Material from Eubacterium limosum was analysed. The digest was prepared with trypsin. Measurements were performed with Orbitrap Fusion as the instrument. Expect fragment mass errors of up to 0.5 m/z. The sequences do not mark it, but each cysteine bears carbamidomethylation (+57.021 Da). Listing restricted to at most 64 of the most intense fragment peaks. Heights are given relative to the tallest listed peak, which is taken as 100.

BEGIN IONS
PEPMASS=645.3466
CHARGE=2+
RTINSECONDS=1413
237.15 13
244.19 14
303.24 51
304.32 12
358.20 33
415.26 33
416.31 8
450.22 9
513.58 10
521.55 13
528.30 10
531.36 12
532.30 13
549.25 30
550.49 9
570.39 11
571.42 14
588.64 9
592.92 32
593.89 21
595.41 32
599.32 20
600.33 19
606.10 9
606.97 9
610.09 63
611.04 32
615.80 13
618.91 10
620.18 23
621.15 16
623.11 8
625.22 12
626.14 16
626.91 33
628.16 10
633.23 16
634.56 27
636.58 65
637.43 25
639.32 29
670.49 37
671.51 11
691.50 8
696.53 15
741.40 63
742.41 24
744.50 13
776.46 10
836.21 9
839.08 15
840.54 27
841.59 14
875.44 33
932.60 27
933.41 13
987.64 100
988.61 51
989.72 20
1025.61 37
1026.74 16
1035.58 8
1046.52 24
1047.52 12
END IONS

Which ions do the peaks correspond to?
237.15 [a2], 244.19 [y2], 358.20 [y3], 415.26 [y4], 416.31 [y4 isotope], 450.22 [b4], 528.30 [y5], 532.30 [b5-NH3], 549.25 [b5], 599.32 [y6], 636.58 [prec-H2O^2], 670.49 [y7], 671.51 [y7 isotope], 741.40 [y8], 742.41 [y8 isotope], 840.54 [y9], 841.59 [y9 isotope], 875.44 [b9], 932.60 [b10], 933.41 [b10 isotope], 1025.61 [y11], 1026.74 [y11 isotope], 1046.52 [b11], 1047.52 [b11 isotope]

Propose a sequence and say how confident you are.
TYGQVAAAIGNPK (0.99)

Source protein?
Methylated-DNA--protein-cysteine methyltransferase (PTZ04_03075, A0ABT5UMJ2), residues 92 to 104 (shared; other genes: 1).